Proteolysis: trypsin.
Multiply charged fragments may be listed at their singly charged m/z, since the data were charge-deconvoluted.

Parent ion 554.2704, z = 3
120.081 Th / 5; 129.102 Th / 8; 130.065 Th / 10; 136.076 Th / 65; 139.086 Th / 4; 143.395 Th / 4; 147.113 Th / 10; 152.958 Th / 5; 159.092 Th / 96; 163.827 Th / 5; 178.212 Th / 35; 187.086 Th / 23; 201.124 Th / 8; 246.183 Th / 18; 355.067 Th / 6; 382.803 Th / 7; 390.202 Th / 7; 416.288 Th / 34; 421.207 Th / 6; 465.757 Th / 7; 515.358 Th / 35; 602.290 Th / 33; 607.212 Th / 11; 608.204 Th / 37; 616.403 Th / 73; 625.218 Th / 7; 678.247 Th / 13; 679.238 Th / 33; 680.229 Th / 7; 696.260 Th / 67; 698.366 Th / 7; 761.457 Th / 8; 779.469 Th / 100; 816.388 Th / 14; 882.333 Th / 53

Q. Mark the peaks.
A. y(1)-H2O (129.102), imm Y (136.076), y(1) (147.113), imm W (159.092), internal TV (201.124), y(2) (246.183), y(4) (416.288), internal YTVG (421.207), y(5) (515.358), b(5)-H2O (607.212), b(5)-NH3 (608.204), y(6) (616.403), b(5) (625.218), b(6)-H2O (678.247), b(6)-NH3 (679.238), b(6) (696.260), y(7)-H2O (761.457), y(7) (779.469), b(7) (882.333)

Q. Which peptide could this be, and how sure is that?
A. QHDEDAWYTVGIVK
Certainty: 0.99

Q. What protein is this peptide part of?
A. Host cell factor-like isoform X1 (LOC118262314, A0A9R0DTF2, Spodoptera frugiperda), residues 370 to 383; it is shared, with other genes numbering 2.

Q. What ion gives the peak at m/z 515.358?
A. m/z: 515.358 | Ion: y(5) | Description: the last 5 residues (VGIVK), charge 1+

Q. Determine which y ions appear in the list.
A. y1, y2, y4, y5, y6 and y7.

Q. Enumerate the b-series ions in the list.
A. b5, b6 and b7.